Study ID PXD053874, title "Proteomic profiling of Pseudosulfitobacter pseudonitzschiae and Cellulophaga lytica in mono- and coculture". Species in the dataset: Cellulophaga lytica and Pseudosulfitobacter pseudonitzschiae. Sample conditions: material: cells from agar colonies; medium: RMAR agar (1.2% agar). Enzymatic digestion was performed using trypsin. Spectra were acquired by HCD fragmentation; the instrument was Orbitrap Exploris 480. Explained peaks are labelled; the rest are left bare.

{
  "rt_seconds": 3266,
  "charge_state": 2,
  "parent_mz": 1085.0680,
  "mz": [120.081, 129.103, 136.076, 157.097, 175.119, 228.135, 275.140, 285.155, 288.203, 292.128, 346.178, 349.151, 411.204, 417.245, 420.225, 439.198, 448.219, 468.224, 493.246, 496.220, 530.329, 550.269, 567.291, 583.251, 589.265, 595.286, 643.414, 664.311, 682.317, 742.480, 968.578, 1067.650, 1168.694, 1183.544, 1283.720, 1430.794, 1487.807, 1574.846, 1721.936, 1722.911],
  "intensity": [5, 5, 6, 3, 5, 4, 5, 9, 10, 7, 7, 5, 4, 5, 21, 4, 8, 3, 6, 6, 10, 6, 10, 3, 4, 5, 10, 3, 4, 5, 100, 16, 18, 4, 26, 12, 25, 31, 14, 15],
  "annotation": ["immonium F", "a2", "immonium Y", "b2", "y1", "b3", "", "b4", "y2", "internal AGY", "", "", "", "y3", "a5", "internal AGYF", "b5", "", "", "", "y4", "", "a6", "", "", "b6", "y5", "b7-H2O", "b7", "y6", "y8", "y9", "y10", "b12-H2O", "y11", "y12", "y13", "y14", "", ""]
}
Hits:
1. GVAGYFSGFDTVPEVILEIR (confidence 99%)
Mods: none | Monoisotopic mass: 2168.1154 Da | Bonds covered: 17 of 19 | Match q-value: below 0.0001 | Protein match: Conserved repeat domain protein (Celly_3091, F0RDG6) | Species: Cellulophaga lytica | Stretches of unproven order: G1-V2, P13-E14